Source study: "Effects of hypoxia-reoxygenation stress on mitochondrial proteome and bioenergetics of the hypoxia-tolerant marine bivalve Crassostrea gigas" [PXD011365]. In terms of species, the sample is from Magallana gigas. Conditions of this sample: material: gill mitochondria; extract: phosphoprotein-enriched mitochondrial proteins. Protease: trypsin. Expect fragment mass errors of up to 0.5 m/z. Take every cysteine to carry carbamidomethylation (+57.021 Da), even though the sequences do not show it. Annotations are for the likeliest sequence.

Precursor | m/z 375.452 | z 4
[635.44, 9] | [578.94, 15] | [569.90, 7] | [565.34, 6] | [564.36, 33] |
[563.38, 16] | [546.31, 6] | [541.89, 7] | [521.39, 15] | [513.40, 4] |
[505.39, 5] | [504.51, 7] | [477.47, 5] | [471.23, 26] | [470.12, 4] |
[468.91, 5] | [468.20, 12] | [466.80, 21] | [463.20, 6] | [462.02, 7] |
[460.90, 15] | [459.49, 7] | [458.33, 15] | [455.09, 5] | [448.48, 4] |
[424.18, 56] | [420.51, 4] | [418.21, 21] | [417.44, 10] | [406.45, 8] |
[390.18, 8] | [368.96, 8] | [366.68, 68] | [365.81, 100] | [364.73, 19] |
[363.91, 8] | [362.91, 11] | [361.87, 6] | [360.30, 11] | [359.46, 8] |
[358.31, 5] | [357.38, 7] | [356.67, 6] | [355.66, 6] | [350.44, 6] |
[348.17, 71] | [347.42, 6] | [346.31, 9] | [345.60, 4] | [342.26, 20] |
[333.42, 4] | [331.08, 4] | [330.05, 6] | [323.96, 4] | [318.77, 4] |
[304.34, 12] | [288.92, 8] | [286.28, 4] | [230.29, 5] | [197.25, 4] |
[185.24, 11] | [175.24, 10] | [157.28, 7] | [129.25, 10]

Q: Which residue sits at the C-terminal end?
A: R, that is, arginine.

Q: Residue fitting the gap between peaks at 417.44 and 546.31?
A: That is a gap of 128.87, so it matches glutamate (E) (residue mass 129.04).

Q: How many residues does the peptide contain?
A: Residue count: 12.

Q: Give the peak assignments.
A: {"y1": 175.24, "b2": 230.29, "y2-H2O": 286.28, "y2": 304.34, "y8^3": 348.17, "y6^2": 406.45, "y3": 417.44, "y10^3": 424.18, "b4": 458.33, "y7^2": 471.23, "y8^2": 521.39, "y4": 546.31, "y9^2": 578.94, "y10^2": 635.44}

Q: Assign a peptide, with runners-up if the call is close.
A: TKIDTEKHEIER, almost certain

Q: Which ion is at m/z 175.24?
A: That peak, m/z 175.24, is y1: the last residue (R), charge 1+.

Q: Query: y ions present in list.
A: y1, y2, y3, y4, y6, y7, y8, y9 and y10.

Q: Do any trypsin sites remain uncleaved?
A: Number missed: 2, directly after K2 and K7.

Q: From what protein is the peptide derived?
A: Rho-GAP domain-containing protein (A0A8W8NJ77), residues 734 to 745; it is shared, with other genes numbering 1.